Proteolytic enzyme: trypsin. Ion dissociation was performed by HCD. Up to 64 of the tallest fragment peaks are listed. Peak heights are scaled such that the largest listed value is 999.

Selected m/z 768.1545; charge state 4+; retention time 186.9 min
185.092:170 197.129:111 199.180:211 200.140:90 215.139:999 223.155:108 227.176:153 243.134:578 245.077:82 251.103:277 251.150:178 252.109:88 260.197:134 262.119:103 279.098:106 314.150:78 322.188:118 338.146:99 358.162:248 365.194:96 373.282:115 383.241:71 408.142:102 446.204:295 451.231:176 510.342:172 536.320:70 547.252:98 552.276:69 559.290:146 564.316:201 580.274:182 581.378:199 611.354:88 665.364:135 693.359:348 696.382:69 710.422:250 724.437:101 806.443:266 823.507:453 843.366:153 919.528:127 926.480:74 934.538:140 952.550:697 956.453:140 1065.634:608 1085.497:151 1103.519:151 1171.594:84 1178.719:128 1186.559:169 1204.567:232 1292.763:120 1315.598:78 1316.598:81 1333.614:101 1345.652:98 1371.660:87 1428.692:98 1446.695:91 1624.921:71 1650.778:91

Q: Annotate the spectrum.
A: {"y2 +LK": 260.197, "y3 +I": 373.282, "y4 +H": 510.342, "y5 +A": 581.378, "y6 +E": 710.422, "y7 +L": 823.507, "y8 +E": 952.550, "y9 +L": 1065.634, "y10 +L": 1178.719, "y11 +N": 1292.763, "b2 +LE": 243.134, "b3 +D": 358.162, "b9": 1085.497, "b11 +IF": 1345.652, "b12 +T": 1446.695, "y8-H2O": 934.538, "b12-H2O": 1428.692, "b20-H2O 2+": 1171.594, "a2": 215.139, "internal PS": 185.092, "internal LL-CO": 199.180, "internal HI-CO": 223.155, "internal LL": 227.176, "internal ED": 245.077, "internal DY-CO": 251.103, "internal HI": 251.150, "internal NH": 252.109, "internal FN": 262.119, "internal DY": 279.098, "internal AHI": 322.188, "internal EAH": 338.146, "internal LNH": 365.194, "internal EDY": 408.142, "internal PSFN": 446.204, "internal LEAH": 451.231, "internal PSFNL": 559.290}

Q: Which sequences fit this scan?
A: LEDYEALNHIFTPSFNLLELEAHILK (prob. 99%)

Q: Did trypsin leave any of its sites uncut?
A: No site was missed.

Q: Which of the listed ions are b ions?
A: b2, b3, b9, b11 and b12.

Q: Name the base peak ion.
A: Assignment for m/z 215.139: a2, i.e. the first 2 residues (LE), charge 1+, minus CO.

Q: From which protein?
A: Oxidoreductase, FAD-binding (CT1139, Q8KDB5), residues 679 to 704.